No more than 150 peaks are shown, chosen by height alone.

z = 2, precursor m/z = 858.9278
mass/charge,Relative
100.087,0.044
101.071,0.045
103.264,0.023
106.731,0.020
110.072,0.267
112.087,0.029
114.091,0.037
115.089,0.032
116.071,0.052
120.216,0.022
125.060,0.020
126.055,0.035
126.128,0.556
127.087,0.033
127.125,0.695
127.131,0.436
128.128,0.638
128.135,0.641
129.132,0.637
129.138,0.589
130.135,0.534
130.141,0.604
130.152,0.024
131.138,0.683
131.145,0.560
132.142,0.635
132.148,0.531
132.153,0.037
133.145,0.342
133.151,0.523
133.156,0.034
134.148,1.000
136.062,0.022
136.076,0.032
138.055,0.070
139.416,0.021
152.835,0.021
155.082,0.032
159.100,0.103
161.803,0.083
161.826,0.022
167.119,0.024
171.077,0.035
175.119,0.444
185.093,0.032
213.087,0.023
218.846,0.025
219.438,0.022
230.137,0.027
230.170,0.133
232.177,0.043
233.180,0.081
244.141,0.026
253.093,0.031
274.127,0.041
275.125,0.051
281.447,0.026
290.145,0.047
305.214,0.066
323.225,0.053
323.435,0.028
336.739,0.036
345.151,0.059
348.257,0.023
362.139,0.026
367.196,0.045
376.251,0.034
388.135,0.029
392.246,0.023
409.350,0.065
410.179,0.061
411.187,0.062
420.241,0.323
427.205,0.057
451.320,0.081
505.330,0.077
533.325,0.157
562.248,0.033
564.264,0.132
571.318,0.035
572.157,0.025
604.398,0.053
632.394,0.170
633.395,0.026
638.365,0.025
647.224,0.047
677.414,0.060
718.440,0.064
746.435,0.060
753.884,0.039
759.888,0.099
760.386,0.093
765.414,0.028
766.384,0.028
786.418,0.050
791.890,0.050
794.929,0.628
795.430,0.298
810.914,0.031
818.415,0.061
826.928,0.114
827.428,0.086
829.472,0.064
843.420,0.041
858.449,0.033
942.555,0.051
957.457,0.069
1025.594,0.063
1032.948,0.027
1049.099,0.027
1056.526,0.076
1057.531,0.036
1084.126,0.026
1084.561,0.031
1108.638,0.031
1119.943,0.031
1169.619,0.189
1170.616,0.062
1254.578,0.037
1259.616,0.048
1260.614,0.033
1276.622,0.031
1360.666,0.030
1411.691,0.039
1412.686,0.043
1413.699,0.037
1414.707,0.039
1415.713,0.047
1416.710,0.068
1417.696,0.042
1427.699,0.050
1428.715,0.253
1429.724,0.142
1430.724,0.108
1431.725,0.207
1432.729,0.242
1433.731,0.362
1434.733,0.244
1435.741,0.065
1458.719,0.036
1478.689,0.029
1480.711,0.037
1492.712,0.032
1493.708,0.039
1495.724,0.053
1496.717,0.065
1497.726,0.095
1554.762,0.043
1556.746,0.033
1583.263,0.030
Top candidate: [+304.2071]-DIVNM[+15.9949]LM[+15.9949]HHDR
Reliability: 99%
Competing matches: none
PTMs: a TMTpro tag on the N-terminus, oxidation on M5 and oxidation on M7 | Chemical formula: C65[13C]7H118N20[15N]2O22S2 | Monoisotopic mass: 1715.8408 Da | Precursor error: +0.1 ppm | Bonds covered: 8 of 10 | Stretches of unproven order: M5-M7
Peak assignments: {"175.119": "y1", "290.145": "y2", "427.205": "y3", "564.264": "y4", "420.241": "b1", "533.325": "b2", "632.394": "b3", "746.435": "b4", "1427.699": "b9", "410.179": "y3-NH3", "760.386": "y6-CH4SO", "829.472": "b5-CH4SO", "942.555": "b6-CH4SO", "392.246": "a1", "505.330": "a2", "604.398": "a3", "718.440": "a4", "826.928": "p-CH4SO 2+", "110.072": "imm(H)", "112.087": "imm(R-NH3)", "305.214": "whole tag", "126.128": "reporter", "127.125": "reporter", "127.131": "reporter", "128.128": "reporter", "128.135": "reporter", "129.132": "reporter", "129.138": "reporter", "130.135": "reporter", "130.141": "reporter", "131.138": "reporter", "131.145": "reporter", "132.142": "reporter", "132.148": "reporter", "132.153": "reporter", "133.145": "reporter", "133.151": "reporter", "133.156": "reporter", "134.148": "reporter", "633.395": "b3 isotope", "827.428": "p-CH4SO 2+ isotope"}

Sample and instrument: Species of origin: Homo sapiens. The sample: strain: PC3; fraction: 8. For digestion, trypsin was used. Instrument used: Q Exactive. Fragmentation used: HCD.